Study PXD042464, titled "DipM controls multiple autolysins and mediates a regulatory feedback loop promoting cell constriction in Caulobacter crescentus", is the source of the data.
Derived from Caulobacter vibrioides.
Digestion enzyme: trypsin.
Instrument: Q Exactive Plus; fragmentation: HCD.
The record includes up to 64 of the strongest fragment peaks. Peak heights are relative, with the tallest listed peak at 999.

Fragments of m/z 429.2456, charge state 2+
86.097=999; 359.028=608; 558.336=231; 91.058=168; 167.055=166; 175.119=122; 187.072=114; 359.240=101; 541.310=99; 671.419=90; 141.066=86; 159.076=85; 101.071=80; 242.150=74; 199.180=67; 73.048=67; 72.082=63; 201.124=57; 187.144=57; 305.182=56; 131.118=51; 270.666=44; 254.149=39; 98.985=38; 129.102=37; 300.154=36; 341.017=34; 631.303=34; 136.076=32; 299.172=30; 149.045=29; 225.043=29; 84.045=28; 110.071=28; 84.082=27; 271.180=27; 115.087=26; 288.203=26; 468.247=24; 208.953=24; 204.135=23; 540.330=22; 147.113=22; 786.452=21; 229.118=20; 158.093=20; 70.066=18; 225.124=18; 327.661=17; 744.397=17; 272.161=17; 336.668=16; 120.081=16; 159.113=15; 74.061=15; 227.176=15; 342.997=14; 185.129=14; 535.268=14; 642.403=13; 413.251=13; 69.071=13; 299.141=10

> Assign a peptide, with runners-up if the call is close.
* ADLQAALR (almost certain, 99%)

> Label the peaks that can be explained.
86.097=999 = imm L/I; 359.028=608 = none; 558.336=231 = y5; 91.058=168 = none; 167.055=166 = none; 175.119=122 = y1; 187.072=114 = b2; 359.240=101 = y3; 541.310=99 = y5-NH3; 671.419=90 = y6; 141.066=86 = none; 159.076=85 = a2; 101.071=80 = imm Q; 242.150=74 = internal-LQ; 199.180=67 = none; 73.048=67 = none; 72.082=63 = none; 201.124=57 = internal-DL-CO; 187.144=57 = none; 305.182=56 = none; 131.118=51 = none; 270.666=44 = none; 254.149=39 = none; 98.985=38 = none; 129.102=37 = none; 300.154=36 = b3; 341.017=34 = none; 631.303=34 = none; 136.076=32 = none; 299.172=30 = none; 149.045=29 = none; 225.043=29 = none; 84.045=28 = imm Q-NH3; 110.071=28 = none; 84.082=27 = none; 271.180=27 = y2-NH3; 115.087=26 = none; 288.203=26 = y2; 468.247=24 = none; 208.953=24 = none; 204.135=23 = none; 540.330=22 = none; 147.113=22 = none; 786.452=21 = y7; 229.118=20 = internal-DL; 158.093=20 = y1-NH3; 70.066=18 = none; 225.124=18 = none; 327.661=17 = none; 744.397=17 = none; 272.161=17 = a3; 336.668=16 = none; 120.081=16 = none; 159.113=15 = none; 74.061=15 = none; 227.176=15 = none; 342.997=14 = none; 185.129=14 = internal-AL; 535.268=14 = none; 642.403=13 = none; 413.251=13 = y4-NH3; 69.071=13 = none; 299.141=10 = none

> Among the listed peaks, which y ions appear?
y1, y2, y3, y5, y6 and y7.

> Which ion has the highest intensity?
m/z 86.097 is identified as imm L/I, representing the immonium ion of leucine or isoleucine.